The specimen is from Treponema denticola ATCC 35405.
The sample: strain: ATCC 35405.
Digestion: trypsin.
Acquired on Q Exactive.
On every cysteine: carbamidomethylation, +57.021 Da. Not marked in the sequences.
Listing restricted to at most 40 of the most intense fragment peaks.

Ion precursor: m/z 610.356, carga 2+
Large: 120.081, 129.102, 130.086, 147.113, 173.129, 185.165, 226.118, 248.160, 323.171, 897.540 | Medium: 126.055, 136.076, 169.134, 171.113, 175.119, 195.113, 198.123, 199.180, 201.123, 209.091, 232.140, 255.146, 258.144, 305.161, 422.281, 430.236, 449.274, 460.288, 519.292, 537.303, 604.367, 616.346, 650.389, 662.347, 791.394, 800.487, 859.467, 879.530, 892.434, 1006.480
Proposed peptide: PPQPPVKDITK
ID confidence: almost certain, 99%
Modifications: none; Formula: C56H94N14O16; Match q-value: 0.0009; Taxon: Treponema denticola; Peptide ends: one end was not made by the enzyme; Residues whose order the peaks leave open: P5-V6, K7-D8
Fragment matches: {"129.10": "y1-18", "130.09": "y1-17", "147.11": "y1", "195.11": "b2", "198.12": "int PQ-28", "226.12": "int PQ", "248.16": "y2", "305.16": "b3-18", "323.17": "b3", "430.24": "b8^2", "449.27": "y8^2", "519.29": "int PQPPV", "537.30": "b10^2", "604.37": "y5", "616.35": "b6", "650.39": "int PPVKDI", "800.49": "y7", "859.47": "b8", "879.53": "y8-18", "897.54": "y8"}